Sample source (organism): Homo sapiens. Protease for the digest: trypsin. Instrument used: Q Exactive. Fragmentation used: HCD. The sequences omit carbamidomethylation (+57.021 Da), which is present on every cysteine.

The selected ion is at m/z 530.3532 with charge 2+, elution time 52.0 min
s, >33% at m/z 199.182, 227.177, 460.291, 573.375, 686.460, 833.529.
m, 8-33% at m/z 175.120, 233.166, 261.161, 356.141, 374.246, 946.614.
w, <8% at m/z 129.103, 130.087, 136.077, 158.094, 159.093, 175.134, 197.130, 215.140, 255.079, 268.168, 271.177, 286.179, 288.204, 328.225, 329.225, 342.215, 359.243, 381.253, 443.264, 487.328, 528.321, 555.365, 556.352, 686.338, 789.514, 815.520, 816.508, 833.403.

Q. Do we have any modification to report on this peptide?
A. Nope.

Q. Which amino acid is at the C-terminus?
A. Residue: arginine (R).

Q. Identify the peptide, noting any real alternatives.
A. {"LLFLLTALR": "confident, 99%"}

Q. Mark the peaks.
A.
- y1, 175.120
- y2, 288.204
- y3, 359.243
- y4, 460.291
- y5, 573.375
- y6, 686.460
- y7, 833.529
- y8, 946.614
- b2, 227.177
- b3, 374.246
- b4, 487.328
- y1-NH3, 158.094
- y2-NH3, 271.177
- y3-NH3, 342.215
- y4-NH3, 443.264
- y5-H2O, 555.365
- y5-NH3, 556.352
- y7-H2O, 815.520
- y7-NH3, 816.508
- a2, 199.182
- internal LT-H2O, 197.130
- internal LT, 215.140
- internal LF-CO, 233.166
- internal LF, 261.161
- internal LTA-H2O, 268.168
- internal LTA, 286.179
- internal LLT, 328.225

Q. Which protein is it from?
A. Chaperone Ric-8A (RIC8A, Q9NPQ8), residues 167 to 175.

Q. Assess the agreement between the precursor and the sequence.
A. The error is +6.3 ppm relative to the theoretical m/z of 530.3499.